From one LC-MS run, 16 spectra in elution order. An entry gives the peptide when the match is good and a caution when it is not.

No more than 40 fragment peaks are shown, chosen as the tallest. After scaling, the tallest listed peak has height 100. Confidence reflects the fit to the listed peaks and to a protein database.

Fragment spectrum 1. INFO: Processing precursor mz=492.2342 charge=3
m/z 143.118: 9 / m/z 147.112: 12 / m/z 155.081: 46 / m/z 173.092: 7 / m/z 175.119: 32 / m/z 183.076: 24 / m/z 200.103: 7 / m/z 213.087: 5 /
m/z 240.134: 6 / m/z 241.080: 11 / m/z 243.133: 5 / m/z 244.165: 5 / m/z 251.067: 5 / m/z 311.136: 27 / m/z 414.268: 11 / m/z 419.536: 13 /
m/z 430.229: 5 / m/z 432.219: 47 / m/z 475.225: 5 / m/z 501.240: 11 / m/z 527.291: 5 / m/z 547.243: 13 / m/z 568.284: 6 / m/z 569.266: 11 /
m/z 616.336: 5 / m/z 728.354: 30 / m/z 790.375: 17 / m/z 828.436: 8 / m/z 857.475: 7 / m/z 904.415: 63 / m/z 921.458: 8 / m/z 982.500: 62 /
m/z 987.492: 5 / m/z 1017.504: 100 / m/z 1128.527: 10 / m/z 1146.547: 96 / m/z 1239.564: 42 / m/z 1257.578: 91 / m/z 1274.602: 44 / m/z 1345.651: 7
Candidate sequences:
#1 EAQELNSRN[+0.9840]QER [95%]
Chemical formula: C57H95N21O25
Error: -0.0 ppm
Share of listed intensity explained: 64%
Precursor neutral mass: 1473.681 Da
Order not fixed by the main ion series: S7-R8, Q10-E11
Ion assignments:
mz,ion
175.12,y1
432.22,y3
547.24,y4
790.38,y6
904.42,y7
1017.50,y8
1146.55,y9
1274.60,y10
1345.65,y11
1128.53,y9-H2O
1257.58,y10-NH3
183.08,b2-H2O
311.14,b3-H2O
173.09,a2
200.10,internal AQ
243.13,internal EL

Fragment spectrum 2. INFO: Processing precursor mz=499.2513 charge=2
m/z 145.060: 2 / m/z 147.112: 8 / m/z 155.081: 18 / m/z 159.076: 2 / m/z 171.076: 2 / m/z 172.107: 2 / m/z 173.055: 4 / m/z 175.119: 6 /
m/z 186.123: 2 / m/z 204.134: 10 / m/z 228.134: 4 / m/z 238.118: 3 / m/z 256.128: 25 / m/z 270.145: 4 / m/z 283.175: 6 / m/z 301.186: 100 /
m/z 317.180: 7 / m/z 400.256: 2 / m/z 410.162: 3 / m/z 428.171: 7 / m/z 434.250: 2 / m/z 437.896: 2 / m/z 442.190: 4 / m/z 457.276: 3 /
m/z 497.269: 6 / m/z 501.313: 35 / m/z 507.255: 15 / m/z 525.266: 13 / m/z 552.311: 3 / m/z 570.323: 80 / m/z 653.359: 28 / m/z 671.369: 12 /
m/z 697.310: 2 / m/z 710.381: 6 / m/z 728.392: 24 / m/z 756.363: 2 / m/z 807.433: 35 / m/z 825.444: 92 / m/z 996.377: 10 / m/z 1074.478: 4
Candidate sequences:
#1 GDPGTP[+15.9949]GVPGK [90%]
Chemical formula: C42H68N12O16
Error: +0.4 ppm
Share of listed intensity explained: 82%
Precursor neutral mass: 996.488 Da
Order not fixed by the main ion series: G1-D2
Ion assignments:
mz,ion
147.11,y1
204.13,y2
301.19,y3
400.26,y4
457.28,y5
570.32,y6
671.37,y7
728.39,y8
825.44,y9
173.06,b2
697.31,b8
186.12,y2-H2O
283.18,y3-H2O
653.36,y7-H2O
710.38,y8-H2O
807.43,y9-H2O
410.16,b5-H2O
145.06,a2
155.08,internal PG
159.08,internal GT
171.08,internal P[+15.9949]G
238.12,internal PGT-H2O
256.13,internal PGT
270.15,internal P[+15.9949]GV
525.27,internal PGTP[+15.9949]GV

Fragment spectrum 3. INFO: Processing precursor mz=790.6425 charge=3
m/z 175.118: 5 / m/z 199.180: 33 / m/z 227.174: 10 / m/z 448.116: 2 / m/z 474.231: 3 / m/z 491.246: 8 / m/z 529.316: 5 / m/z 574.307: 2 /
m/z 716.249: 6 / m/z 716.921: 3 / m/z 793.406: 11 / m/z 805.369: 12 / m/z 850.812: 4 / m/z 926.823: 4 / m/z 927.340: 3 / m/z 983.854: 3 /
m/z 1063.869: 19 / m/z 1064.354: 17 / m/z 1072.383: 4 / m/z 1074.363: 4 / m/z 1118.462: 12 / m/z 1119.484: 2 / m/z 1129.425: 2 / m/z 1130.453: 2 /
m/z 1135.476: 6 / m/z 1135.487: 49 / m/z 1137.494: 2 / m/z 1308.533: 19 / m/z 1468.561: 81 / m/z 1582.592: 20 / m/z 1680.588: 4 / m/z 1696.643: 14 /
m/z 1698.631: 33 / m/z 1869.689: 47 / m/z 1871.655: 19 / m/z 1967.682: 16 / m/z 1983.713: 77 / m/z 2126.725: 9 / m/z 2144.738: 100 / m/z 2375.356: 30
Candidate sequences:
#1 LLC[+57.0215]N[+0.9840]GDNDC[+57.0215]GDQSDEANC[+57.0215]RR [60%]
#2 LLC[+57.0215]NGDN[+0.9840]DC[+57.0215]GDQSDEANC[+57.0215]RR [20%]
#3 something else [20%]
The doubt is over which residue is modified.
Precursor neutral mass: 2368.906 Da
Ion assignments, assuming the first:
mz,ion
175.12,y1
491.25,y3
805.37,y6
1135.49,y9
1582.59,y13
1696.64,y14
1983.71,y17
1072.38,y18++
227.17,b2
1118.46,y9-NH3
983.85,y17-NH3++
2126.73,y18-NH3
1063.87,y18-NH3++
199.18,a2

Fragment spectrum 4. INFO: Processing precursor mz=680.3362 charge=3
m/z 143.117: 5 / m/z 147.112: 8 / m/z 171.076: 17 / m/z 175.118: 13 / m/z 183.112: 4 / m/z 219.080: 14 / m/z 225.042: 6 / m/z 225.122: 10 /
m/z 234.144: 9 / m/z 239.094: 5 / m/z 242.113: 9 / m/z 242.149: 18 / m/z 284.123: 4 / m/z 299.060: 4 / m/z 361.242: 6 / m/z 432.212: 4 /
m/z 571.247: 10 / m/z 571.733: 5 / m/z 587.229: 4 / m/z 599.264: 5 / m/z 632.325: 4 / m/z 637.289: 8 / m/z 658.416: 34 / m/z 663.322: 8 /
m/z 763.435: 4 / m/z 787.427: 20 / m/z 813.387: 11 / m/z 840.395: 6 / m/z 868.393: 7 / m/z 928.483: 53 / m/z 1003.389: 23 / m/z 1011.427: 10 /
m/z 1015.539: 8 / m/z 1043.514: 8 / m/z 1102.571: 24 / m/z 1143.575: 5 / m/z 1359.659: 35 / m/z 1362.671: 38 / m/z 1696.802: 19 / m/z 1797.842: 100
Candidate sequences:
#1 LQTASDESYK[+14.0157]DPTNIQSK [25%]
#2 LQTASDE[+14.0157]SYKDPTNIQSK [5%]
#3 something else [70%]
The doubt is over which residue is modified.
Precursor neutral mass: 2037.987 Da
Ion assignments, assuming the first:
mz,ion
147.11,y1
234.14,y2
787.43,y7
813.39,y14++
1696.80,y15
1797.84,y16
242.15,b2
840.40,y15-NH3++
225.12,b2-NH3
599.26,b6-NH3

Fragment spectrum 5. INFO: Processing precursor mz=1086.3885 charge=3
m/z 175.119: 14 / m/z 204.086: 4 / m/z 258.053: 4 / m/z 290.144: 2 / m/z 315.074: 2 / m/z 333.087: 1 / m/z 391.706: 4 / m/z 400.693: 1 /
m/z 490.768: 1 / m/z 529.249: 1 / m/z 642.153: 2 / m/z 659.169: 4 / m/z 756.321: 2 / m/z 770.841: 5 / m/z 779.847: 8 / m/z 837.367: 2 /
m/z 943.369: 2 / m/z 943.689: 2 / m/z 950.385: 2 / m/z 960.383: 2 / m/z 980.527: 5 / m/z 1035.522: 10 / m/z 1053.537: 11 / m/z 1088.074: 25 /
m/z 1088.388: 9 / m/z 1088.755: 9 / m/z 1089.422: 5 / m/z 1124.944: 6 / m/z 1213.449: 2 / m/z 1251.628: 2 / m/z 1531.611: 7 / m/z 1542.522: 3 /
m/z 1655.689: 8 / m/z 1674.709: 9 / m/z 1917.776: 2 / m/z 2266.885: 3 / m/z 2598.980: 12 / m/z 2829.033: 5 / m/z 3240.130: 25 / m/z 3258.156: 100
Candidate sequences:
#1 C[+57.0215]N[-17.0265]GDNDC[+57.0215]GDFSDEDDC[+57.0215]ESEPRPPC[+57.0215]RDR [30%]
#2 C[+57.0215]NGDN[-17.0265]DC[+57.0215]GDFSDEDDC[+57.0215]ESEPRPPC[+57.0215]RDR [5%]
#3 something else [65%]
The doubt is over which residue is modified.
Precursor neutral mass: 3256.144 Da
Ion assignments, assuming the first:
mz,ion
175.12,y1
290.14,y2
400.69,y6++
1053.54,y8
779.85,y12++
837.37,y13++
1917.78,y15
2266.89,y18
2598.98,y21
258.05,b2
315.07,b3
659.17,b6
1035.52,y8-H2O
770.84,y12-H2O++
1655.69,y13-H2O
950.39,y15-H2O++
1124.94,y18-H2O++
333.09,internal DC[+57.0215]G

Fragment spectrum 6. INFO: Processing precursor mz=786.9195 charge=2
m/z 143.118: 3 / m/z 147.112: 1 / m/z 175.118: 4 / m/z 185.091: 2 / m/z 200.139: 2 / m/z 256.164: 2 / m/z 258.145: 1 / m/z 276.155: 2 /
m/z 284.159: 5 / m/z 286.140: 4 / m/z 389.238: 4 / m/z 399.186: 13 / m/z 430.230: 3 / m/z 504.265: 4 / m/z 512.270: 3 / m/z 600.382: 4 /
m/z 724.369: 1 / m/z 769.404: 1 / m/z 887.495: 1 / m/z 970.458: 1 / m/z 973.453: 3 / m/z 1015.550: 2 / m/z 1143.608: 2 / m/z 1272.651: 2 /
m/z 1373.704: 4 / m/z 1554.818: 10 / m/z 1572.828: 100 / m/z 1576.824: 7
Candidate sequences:
#1 GK[+14.0157]TEQQTADQLLAR [90%]
Chemical formula: C65H113N21O24
Error: -1.5 ppm
Share of listed intensity explained: 69%
Precursor neutral mass: 1571.824 Da
Order not fixed by the main ion series: G1-K2, T7-D9, Q10-A13
Ion assignments:
mz,ion
175.12,y1
600.38,y5
887.50,y8
1015.55,y9
1143.61,y10
1272.65,y11
1373.70,y12
200.14,b2
430.23,b4
973.45,b9
284.16,b3-NH3
1572.83,precursor

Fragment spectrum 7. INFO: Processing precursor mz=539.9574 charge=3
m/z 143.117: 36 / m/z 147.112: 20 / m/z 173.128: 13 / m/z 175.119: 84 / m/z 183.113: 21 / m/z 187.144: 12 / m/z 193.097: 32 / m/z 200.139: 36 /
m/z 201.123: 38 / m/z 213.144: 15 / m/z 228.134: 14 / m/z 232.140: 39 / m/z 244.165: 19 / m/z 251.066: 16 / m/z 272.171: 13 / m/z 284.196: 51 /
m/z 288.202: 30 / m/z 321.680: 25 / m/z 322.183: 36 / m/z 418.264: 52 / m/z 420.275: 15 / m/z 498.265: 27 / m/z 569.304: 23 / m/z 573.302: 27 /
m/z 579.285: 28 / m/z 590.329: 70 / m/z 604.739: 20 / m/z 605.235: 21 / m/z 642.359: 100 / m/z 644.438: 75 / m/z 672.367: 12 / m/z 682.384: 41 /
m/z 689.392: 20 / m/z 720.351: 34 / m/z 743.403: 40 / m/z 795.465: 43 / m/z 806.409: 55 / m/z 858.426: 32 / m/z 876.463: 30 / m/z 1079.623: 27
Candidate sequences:
#1 GK[+14.0157]GFSVVADTPELQR [85%]
#2 something else [15%]
Chemical formula: C71H116N20O23
Error: -1.1 ppm
Share of listed intensity explained: 35%
Precursor neutral mass: 1616.850 Da
Order not fixed by the main ion series: G1-K2, G3-V6, P11-Q14
Ion assignments:
mz,ion
175.12,y1
642.36,y5
321.68,y5++
743.40,y6
858.43,y7
200.14,b2
590.33,b6
689.39,b7
183.11,b2-NH3
573.30,b6-NH3
672.37,b7-NH3

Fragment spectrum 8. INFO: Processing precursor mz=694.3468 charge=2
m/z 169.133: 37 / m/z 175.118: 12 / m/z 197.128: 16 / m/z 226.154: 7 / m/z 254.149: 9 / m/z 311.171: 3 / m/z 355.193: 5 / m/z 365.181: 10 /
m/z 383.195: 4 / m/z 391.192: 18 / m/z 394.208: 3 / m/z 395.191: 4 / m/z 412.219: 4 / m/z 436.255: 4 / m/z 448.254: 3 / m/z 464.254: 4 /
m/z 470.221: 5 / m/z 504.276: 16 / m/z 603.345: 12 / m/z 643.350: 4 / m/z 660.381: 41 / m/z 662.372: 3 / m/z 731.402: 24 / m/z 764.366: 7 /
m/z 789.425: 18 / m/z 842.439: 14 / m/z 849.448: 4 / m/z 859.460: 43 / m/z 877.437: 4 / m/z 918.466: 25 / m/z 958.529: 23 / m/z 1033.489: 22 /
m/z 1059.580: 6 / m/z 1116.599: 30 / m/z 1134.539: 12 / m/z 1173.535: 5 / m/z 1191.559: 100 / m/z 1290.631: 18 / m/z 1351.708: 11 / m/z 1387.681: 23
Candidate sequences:
#1 PVGTDEEPLQFR [99%]
Chemical formula: C61H94N16O21
Error: +0.8 ppm
Share of listed intensity explained: 58%
Precursor neutral mass: 1386.679 Da
Order not fixed by the main ion series: P8-F11
Ion assignments:
mz,ion
175.12,y1
660.38,y5
789.43,y6
918.47,y7
1033.49,y8
1134.54,y9
1191.56,y10
1290.63,y11
197.13,b2
254.15,b3
355.19,b4
470.22,b5
643.35,y5-NH3
169.13,a2
226.15,a3
1387.68,precursor

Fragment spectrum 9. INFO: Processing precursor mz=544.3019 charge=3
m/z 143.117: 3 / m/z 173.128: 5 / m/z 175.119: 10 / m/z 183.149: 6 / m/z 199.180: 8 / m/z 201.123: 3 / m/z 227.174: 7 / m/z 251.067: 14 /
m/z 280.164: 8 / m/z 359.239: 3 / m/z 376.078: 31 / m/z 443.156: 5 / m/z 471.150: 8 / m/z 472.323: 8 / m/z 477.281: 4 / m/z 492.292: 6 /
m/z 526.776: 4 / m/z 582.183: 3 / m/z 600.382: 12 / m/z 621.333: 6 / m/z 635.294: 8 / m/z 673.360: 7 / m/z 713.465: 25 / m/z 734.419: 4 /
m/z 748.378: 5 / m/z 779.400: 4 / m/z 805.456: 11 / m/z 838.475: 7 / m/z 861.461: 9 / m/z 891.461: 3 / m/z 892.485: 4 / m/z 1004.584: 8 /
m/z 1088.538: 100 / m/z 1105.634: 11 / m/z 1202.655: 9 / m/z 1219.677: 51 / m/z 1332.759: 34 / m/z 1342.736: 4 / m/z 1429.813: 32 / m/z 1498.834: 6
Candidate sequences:
#1 GGSPLNTGK[+14.0157]ALEFVAR [90%]
Chemical formula: C72H119N21O22
Error: +0.0 ppm
Share of listed intensity explained: 38%
Precursor neutral mass: 1629.884 Da
Order not fixed by the main ion series: G1-S3, G8-K9, F13-A15
Ion assignments:
mz,ion
175.12,y1
492.29,y4
621.33,y5
734.42,y6
805.46,y7
1004.58,y9
1105.63,y10
1219.68,y11
1332.76,y12
1429.81,y13
1202.66,y11-NH3
1498.83,y14-H2O

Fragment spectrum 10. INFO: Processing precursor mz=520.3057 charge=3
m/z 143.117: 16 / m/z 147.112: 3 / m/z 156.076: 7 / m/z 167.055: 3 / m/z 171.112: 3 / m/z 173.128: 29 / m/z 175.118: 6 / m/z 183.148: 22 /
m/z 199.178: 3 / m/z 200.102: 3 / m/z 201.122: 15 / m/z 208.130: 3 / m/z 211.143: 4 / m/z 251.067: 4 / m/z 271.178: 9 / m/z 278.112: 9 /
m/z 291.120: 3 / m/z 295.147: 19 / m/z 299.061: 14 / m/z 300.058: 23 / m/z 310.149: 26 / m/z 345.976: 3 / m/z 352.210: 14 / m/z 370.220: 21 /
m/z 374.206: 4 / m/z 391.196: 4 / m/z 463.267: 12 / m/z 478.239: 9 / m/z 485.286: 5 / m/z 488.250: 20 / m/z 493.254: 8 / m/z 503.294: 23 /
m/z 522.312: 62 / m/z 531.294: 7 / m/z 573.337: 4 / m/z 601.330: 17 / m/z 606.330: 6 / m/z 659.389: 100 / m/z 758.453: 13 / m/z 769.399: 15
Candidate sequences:
#1 LSPIYNLVPVK[+57.0215]MK [30%]
#2 LSPIYNLVPVKM[+57.0215]K [5%]
#3 something else [65%]
The doubt is over which residue is modified.
Precursor neutral mass: 1557.895 Da
Ion assignments, assuming the first:
mz,ion
147.11,y1
463.27,y3
659.39,y5
758.45,y6
201.12,b2
173.13,a2
374.21,internal PIY
391.20,internal IYN
488.25,internal PIYN
601.33,internal PIYNL

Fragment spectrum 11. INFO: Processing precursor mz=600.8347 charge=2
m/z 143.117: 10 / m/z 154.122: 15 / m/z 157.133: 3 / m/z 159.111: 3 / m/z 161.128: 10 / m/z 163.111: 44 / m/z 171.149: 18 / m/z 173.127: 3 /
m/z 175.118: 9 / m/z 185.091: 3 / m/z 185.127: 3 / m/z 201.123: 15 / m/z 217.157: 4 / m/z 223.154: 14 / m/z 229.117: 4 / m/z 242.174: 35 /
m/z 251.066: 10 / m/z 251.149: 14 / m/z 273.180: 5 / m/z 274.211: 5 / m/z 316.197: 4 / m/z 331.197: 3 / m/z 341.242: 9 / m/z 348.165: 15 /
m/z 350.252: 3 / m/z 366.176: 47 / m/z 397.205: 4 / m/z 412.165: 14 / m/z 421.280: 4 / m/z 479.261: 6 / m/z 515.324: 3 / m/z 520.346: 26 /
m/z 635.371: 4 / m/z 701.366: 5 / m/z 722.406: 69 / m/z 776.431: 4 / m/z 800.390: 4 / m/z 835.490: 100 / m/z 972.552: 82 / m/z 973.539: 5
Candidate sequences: no reliable match
Precursor neutral mass: 1199.655 Da

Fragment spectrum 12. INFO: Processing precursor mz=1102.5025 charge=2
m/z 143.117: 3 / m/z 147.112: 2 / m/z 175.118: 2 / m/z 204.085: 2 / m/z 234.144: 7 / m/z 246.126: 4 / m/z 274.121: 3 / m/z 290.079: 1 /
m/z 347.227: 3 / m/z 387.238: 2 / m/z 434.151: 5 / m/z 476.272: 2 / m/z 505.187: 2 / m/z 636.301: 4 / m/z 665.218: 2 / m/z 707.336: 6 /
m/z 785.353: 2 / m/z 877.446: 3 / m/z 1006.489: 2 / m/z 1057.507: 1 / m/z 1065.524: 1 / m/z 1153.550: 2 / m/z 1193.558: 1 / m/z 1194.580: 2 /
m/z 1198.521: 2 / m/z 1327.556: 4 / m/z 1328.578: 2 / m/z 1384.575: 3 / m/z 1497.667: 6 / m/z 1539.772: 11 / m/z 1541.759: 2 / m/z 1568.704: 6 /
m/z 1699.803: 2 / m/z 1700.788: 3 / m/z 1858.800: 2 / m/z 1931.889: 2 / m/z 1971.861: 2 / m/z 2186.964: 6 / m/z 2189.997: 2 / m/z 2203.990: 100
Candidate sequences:
#1 C[+57.0215]LC[+57.0215]AC[+57.0215]PFK[+14.0157]FEGIAC[+57.0215]EISK [85%]
#2 something else [15%]
Chemical formula: C95H150N24O28S4
Error: -1.4 ppm
Share of listed intensity explained: 83%
Precursor neutral mass: 2202.990 Da
Order not fixed by the main ion series: C1-L2, P6-K8
Ion assignments:
mz,ion
147.11,y1
234.14,y2
347.23,y3
476.27,y4
636.30,y5
707.34,y6
877.45,y8
1006.49,y9
1153.55,y10
1539.77,y13
1699.80,y14
274.12,b2
434.15,b3
505.19,b4
665.22,b5
1198.52,b9
1327.56,b10
1384.58,b11
1497.67,b12
1568.70,b13
246.13,a2
2203.99,precursor
387.24,internal PFK[+14.0157]

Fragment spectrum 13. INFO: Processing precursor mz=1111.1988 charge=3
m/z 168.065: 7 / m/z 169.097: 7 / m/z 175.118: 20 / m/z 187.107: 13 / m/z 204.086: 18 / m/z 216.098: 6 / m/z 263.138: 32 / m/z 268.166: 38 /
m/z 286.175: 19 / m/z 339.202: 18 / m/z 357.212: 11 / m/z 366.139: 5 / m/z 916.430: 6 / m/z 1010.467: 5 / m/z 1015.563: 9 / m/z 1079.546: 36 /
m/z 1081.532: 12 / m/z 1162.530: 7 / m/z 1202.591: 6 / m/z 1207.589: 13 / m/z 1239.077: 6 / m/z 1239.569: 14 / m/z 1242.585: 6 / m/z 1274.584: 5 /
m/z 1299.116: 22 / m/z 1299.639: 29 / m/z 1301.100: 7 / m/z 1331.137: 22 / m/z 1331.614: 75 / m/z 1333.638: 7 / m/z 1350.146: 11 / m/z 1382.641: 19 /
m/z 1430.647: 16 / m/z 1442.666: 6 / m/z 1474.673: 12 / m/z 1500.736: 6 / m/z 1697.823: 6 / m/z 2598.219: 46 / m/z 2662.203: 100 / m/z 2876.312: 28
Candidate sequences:
#1 VSVVANTPSGPVEAFDFDEYQPEM[+15.9949]LEK[+14.0157]FR [25%]
#2 VSVVANTPSGPVEAFDFDEYQPE[+14.0157]M[+15.9949]LEKFR [5%]
#3 VSVVANTPSGPVEAFDFDEYQPEM[+15.9949]LE[+14.0157]KFR [5%]
#4 something else [65%]
The doubt is over which residue is modified.
Precursor neutral mass: 3330.575 Da
Ion assignments, assuming the first:
mz,ion
175.12,y1
1079.55,y8
1239.08,y20++
1331.14,y22++
2876.31,y24
187.11,b2
286.18,b3
1697.82,y13-CH4SO
1299.12,y22-CH4SO++
169.10,b2-H2O
268.17,b3-H2O
357.21,internal SVVA
1239.57,y20++ 13C

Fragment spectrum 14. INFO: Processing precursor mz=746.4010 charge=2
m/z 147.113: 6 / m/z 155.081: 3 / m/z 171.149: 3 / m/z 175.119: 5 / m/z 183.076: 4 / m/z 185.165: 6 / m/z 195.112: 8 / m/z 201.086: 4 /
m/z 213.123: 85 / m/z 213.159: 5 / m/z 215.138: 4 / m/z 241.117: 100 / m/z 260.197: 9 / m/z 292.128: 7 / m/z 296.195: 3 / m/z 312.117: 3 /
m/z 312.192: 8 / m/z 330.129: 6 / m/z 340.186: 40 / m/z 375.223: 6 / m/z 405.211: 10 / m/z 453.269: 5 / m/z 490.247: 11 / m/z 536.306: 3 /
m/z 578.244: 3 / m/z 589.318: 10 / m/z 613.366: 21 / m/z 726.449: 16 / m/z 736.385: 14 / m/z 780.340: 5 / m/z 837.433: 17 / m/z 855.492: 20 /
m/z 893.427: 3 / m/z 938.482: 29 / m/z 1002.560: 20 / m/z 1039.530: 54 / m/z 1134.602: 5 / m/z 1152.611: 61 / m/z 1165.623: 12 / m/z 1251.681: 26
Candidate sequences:
#1 [+26.0157]-DVVLTTTFVDDIK [85%]
#2 something else [15%]
Error: +0.4 ppm
Share of listed intensity explained: 77%
Precursor neutral mass: 1490.787 Da
Order not fixed by the main ion series: D1-V2
Ion assignments:
mz,ion
147.11,y1
260.20,y2
375.22,y3
490.25,y4
589.32,y5
736.39,y6
837.43,y7
938.48,y8
1039.53,y9
1152.61,y10
1251.68,y11
241.12,b2
340.19,b3
453.27,b4
1134.60,y10-H2O
536.31,b5-H2O
213.12,a2
312.19,a3
185.17,internal VL-CO
213.16,internal VL
215.14,internal LT
330.13,internal VDD

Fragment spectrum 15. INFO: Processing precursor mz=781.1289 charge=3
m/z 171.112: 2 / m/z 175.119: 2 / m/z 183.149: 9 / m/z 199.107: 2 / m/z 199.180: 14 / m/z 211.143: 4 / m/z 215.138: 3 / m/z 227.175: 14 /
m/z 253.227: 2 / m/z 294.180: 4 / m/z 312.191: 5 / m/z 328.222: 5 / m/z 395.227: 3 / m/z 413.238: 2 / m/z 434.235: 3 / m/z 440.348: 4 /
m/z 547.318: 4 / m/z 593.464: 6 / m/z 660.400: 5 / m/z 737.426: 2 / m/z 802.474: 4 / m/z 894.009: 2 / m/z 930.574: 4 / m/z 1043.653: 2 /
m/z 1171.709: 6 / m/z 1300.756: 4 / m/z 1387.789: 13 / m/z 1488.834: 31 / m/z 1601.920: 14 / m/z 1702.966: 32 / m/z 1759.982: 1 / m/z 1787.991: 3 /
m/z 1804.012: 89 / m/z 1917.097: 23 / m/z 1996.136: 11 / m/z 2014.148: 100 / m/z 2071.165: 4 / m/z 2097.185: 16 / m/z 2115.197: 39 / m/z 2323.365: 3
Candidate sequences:
#1 LLTPITTLTSEQIQK[+14.0157]LLASTR [90%]
Chemical formula: C104H185N27O33
Error: +0.9 ppm
Share of listed intensity explained: 93%
Precursor neutral mass: 2340.365 Da
Order not fixed by the main ion series: Q14-K15, A18-T20
Ion assignments:
mz,ion
175.12,y1
434.24,y4
547.32,y5
660.40,y6
930.57,y8
1043.65,y9
1171.71,y10
1300.76,y11
1387.79,y12
1488.83,y13
1601.92,y14
1702.97,y15
1804.01,y16
1917.10,y17
2014.15,y18
2115.20,y19
227.18,b2
328.22,b3
1996.14,y18-H2O
2097.19,y19-H2O
199.18,a2
171.11,internal TP-CO
183.15,internal PI-CO
199.11,internal TP
211.14,internal PI
215.14,internal LT
294.18,internal LTP-H2O
312.19,internal LTP
413.24,internal TPIT

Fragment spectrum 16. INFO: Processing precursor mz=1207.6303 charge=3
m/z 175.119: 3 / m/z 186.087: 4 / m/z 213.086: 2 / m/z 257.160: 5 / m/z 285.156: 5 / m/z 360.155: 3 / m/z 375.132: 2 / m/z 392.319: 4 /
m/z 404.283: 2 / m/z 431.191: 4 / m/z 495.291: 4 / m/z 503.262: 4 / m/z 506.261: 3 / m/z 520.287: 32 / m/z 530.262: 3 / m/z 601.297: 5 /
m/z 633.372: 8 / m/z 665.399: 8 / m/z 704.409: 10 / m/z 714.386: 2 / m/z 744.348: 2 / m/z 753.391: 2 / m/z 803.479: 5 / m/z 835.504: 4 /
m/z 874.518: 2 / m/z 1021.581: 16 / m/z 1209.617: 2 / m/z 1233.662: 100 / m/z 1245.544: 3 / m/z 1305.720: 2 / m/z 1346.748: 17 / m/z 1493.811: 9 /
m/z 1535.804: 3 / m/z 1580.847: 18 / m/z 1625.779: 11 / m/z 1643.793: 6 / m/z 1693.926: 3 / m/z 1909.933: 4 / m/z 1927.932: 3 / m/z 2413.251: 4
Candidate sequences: unassigned
Precursor neutral mass: 3619.869 Da

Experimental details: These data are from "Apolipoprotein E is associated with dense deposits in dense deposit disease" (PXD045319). Sample species: Homo sapiens. Sample details: material: laser-microdissected glomeruli (FFPE kidney biopsy); clinical group: dense deposit disease. The enzyme used for digestion was trypsin.